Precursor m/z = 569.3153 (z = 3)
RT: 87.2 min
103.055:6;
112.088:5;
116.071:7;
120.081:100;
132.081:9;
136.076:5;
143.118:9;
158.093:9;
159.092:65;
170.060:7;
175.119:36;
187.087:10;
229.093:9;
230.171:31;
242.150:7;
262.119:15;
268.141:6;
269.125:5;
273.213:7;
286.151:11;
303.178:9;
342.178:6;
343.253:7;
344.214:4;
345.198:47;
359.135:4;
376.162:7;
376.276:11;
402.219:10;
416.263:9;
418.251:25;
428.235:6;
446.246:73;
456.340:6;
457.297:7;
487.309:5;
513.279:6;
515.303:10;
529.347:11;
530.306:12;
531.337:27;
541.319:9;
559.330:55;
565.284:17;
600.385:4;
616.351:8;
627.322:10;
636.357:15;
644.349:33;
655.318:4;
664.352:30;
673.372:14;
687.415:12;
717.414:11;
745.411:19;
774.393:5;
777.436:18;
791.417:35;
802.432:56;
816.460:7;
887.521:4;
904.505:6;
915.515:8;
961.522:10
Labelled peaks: 112.088 is imm(R-NH3), 120.081 is imm(F), 158.093 is y1-NH3, 159.092 is imm(W), 175.119 is y1, 229.093 is int. NN, 230.171 is tag ion, 242.150 is int. LQ, 262.119 is int. FN, 286.151 is y2-NH3, 303.178 is y2, 342.178 is int. NNL, 345.198 is b1, 376.162 is int. FNN, 416.263 is y3, 418.251 is a2, 428.235 is b2-H2O, 446.246 is b2, 513.279 is y4-NH3, 530.306 is y4, 531.337 is a3, 541.319 is b3-H2O, 559.330 is b3, 627.322 is y5-NH3, 644.349 is y5, 717.414 is a4, 745.411 is b4, 774.393 is y6-NH3, 791.417 is y6, 802.432 is b5, 887.521 is a6, 904.505 is y7, 915.515 is b6, 961.522 is y8
Sequence: (+229.16)-DTLWGLFNNLQR (0.99)
Precursor error: +5.3 ppm
Protein match: Mitochondrial antiviral-signaling protein (Mavs, Q8VCF0)
Taxon: Mus musculus
Observed mass: 1704.924 Da
Order not fixed by the main ion series: none

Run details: The sample under study is from Mus musculus. The sample: material: skeletal muscle. The peptides come from proteins digested with trypsin. Recorded on Q Exactive HF.